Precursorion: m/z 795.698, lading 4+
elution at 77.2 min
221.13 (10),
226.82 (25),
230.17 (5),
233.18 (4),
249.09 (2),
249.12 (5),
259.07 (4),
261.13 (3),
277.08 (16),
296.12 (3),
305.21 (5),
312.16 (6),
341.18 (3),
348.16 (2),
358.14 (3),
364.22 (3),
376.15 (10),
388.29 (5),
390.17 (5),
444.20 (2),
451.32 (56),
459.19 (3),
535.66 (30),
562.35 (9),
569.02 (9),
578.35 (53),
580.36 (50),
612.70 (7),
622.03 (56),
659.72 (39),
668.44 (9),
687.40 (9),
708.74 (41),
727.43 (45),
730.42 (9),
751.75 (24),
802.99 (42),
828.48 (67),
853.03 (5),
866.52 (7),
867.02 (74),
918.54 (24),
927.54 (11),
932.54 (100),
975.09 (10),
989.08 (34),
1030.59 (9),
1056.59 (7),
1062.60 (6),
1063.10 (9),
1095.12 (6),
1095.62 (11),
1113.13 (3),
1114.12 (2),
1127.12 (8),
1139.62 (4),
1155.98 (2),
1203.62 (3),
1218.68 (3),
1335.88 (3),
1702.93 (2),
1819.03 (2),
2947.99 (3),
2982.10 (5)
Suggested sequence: [+304.2071]-FK[+304.2071]RPVVPGDQMIM[+15.9949]EVTFEK[+304.2071] [99%]
Modifications: a TMTpro tag on the N-terminus, a TMTpro tag on K2, oxidation on M13 and a TMTpro tag on K19
Formula: C126[13C]21H238N28[15N]6O38S2
Bonds covered: 11 of 18
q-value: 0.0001
Measured neutral mass: 3178.763 Da
Matched peaks:
221.13,internal-TF-CO
249.09,internal-M[+15.9949]E-CO
249.12,internal-TF
259.07,internal-M[+15.9949]E-H2O
261.13,internal-IM[+15.9949]
277.08,internal-M[+15.9949]E
305.21,whole tag
358.14,internal-M[+15.9949]EV-H2O
364.22,y3 2+
376.15,internal-M[+15.9949]EV
390.17,internal-IM[+15.9949]E
451.32,y1
535.66,b9 3+
562.35,y2-H2O
578.35,b10 3+
580.36,y2
622.03,b11 3+
659.72,b12 3+
668.44,b6 2+
708.74,b13 3+
727.43,y3
751.75,b14 3+
802.99,b9 2+
828.48,y4
867.02,b10 2+
927.54,y5
932.54,b11 2+
989.08,b12 2+
1056.59,y6
1062.60,b13 2+
1063.10,b13 2+ 13C
1127.12,b14 2+
1139.62,y7-CH4SO
1203.62,y7
1335.88,b6

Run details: The proteins had been digested by trypsin. Instrument = Orbitrap Fusion Lumos.